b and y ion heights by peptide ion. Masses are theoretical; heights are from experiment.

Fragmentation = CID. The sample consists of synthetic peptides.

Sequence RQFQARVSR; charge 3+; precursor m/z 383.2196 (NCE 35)
143.087 1 b2 2+
175.119 14 y1
181.113 2 y3 2+
259.164 2 y4 2+
262.151 17 y2
280.651 4 b4 2+
285.167 18 b2
294.682 6 y5 2+
316.169 2 b5 2+
358.712 5 y6 2+
361.219 35 y3
394.220 16 b6 2+
432.235 51 b3
432.246 51 y7 2+
443.754 15 b7 2+
487.270 26 b8 2+
496.275 100 y8 2+
517.320 1 y4
560.294 14 b4
588.358 1 y5
631.331 5 b5
716.416 1 y6
863.485 1 y7
886.501 1 b7

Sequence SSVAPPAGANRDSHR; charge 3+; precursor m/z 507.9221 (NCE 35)
175.071 5 b2
175.119 5 y1
274.140 13 b3
312.178 1 y2
335.673 1 y5 2+
345.177 24 b4
399.210 2 y3
442.230 2 b5
456.723 1 y8 2+
492.242 6 y9 2+
514.237 1 y4
539.282 1 b6
540.768 2 y10 2+
562.278 1 b12 2+
589.295 85 y11 2+
610.320 2 b7
624.813 100 y12 2+
667.341 2 b8
674.324 53 b14 2+
674.347 53 y13 2+
717.863 1 y14 2+
784.381 1 y6
1008.522 1 b11
1123.549 1 b12

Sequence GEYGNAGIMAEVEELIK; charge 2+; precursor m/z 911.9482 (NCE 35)
260.197 1 y2
350.135 1 b3
373.281 4 y3
407.156 1 b4
502.324 8 y4
521.199 2 b5
531.281 1 y9 2+
592.236 8 b6
616.334 1 y11 2+
631.366 11 y5
649.258 2 b7
730.435 14 y6
737.385 3 y14 2+
762.342 14 b8
818.916 30 y15 2+
859.477 21 y7
883.438 1 y16 2+
893.382 8 b9
930.514 36 y8
964.419 5 b10
1061.555 100 y9
1093.462 4 b11
1174.639 17 y10
1192.530 5 b12
1231.660 68 y11
1302.697 20 y12
1321.573 4 b13
1416.740 5 y13
1450.615 4 b14
1473.762 5 y14
1563.700 5 b15
1636.825 1 y15
1676.784 8 b16

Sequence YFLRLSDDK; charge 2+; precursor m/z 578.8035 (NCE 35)
262.140 36 y2
289.145 1 y5 2+
311.139 3 b2
367.196 1 y6 2+
377.167 2 y3
390.724 1 b6 2+
423.738 1 y7 2+
424.223 1 b3
464.199 2 y4
497.272 3 y8 2+
505.751 1 b8 2+
580.324 1 b4
693.408 2 b5
733.384 3 y6
780.440 4 b6
846.468 8 y7
895.467 100 b7
993.536 1 y8
1010.494 19 b8

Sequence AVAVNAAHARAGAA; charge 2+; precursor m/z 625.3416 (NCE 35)
218.114 1 y3
242.150 15 b3
289.151 1 y4
327.178 1 y7 2+
341.218 6 b4
362.696 1 y8 2+
398.215 2 y9 2+
403.219 1 b9 2+
445.252 27 y5
455.236 30 y10 2+
455.261 30 b5
481.270 30 b10 2+
504.770 39 y11 2+
516.289 55 y6
526.298 11 b6
540.289 75 y12 2+
545.299 34 b12 2+
580.818 100 b13 2+
589.823 26 y13 2+
597.336 17 b7
653.348 62 y7
724.385 47 y8
734.394 22 b8
795.422 30 y9
805.432 23 b9
909.465 60 y10
961.533 4 b10
1008.533 11 y11
1032.570 1 b11
1079.570 7 y12

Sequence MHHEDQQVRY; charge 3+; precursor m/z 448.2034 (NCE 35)
169.595 1 y2 2+
182.081 22 y1
203.586 1 b3 2+
219.129 1 y3 2+
268.108 3 b4 2+
269.107 16 b2
283.158 6 y4 2+
325.621 60 b5 2+
338.182 53 y2
347.188 10 y5 2+
389.650 71 b6 2+
404.701 15 y6 2+
406.166 14 b3
437.251 92 y3
453.680 4 b7 2+
469.222 1 y7 2+
503.214 16 b8 2+
535.208 8 b4
537.752 39 y8 2+
565.309 55 y4
581.265 49 b9 2+
606.281 100 y9 2+
650.235 17 b5
693.368 21 y5
778.294 9 b6
808.395 3 y6
906.352 1 b7
937.437 2 y7
1074.496 1 y8

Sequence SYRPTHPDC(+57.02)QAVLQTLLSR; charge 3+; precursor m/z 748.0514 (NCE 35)
251.103 1 b2
262.151 7 y2
295.187 1 y5 2+
303.156 1 b5 2+
359.216 1 y6 2+
371.685 6 b6 2+
375.235 11 y3
407.204 15 b3
420.212 1 b7 2+
465.293 1 y8 2+
477.725 33 b8 2+
488.319 13 y4
504.257 2 b4
557.740 6 b9 2+
589.367 30 y5
605.304 10 b5
621.770 42 b10 2+
657.288 91 b11 2+
702.369 6 y12 2+
706.822 100 b12 2+
717.425 54 y6
742.363 54 b6
750.896 1 y13 2+
763.364 23 b13 2+
819.425 6 y14 2+
827.394 23 b14 2+
830.509 95 y7
839.416 3 b7
877.918 15 b15 2+
918.475 12 y16 2+
929.578 51 y8
934.460 25 b16 2+
954.443 9 b8
991.002 8 b17 2+
996.526 6 y17 2+
1000.615 42 y9
1034.518 6 b18 2+
1114.474 3 b9
1128.674 12 y10
1242.532 2 b10
1288.704 12 y11
1313.569 2 b11
1403.731 3 y12
1412.638 1 b12
1500.784 2 y13
1525.722 2 b13

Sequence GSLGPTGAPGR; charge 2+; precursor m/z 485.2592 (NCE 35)
145.061 1 b2
175.119 2 y1
229.130 1 y5 2+
232.140 2 y2
258.145 4 b3
279.653 1 y6 2+
315.166 34 b4
328.180 58 y7 2+
329.193 46 y3
356.690 30 y8 2+
400.230 13 y4
412.219 3 b5
413.233 90 y9 2+
456.749 2 y10 2+
457.252 47 y5
513.267 9 b6
558.299 5 y6
570.288 5 b7
641.325 21 b8
655.352 100 y7
712.374 60 y8
738.378 1 b9
795.400 3 b10
825.458 2 y9